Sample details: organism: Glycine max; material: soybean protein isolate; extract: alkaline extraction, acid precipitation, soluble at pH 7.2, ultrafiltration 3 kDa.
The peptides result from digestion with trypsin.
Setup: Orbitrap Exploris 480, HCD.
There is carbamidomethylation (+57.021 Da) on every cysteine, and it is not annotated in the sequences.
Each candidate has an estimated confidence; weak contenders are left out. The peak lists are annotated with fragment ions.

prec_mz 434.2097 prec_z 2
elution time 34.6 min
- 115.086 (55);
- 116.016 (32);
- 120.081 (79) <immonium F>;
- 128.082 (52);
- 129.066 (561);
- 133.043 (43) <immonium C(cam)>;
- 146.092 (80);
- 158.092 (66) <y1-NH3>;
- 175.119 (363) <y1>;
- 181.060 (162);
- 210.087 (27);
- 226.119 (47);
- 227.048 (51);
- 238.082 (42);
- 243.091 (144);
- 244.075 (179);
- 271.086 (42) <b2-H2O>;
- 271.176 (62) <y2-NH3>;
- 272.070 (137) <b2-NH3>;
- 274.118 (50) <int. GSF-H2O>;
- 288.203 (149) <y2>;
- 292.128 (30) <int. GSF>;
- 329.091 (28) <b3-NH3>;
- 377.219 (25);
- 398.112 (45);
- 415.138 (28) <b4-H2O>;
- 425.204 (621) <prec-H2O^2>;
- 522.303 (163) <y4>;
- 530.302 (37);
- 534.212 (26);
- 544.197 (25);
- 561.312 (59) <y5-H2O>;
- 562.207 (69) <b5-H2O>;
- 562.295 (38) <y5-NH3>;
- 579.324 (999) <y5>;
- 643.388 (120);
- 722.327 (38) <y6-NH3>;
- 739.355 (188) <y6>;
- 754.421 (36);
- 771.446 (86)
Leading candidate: QCGSFLR 99%
Mods: only the fixed ones; Mass error: -2.3 ppm; Bond coverage: 5 of 6; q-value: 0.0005; Measured neutral mass: 866.405 Da; Residues the ladder does not order: S4-F5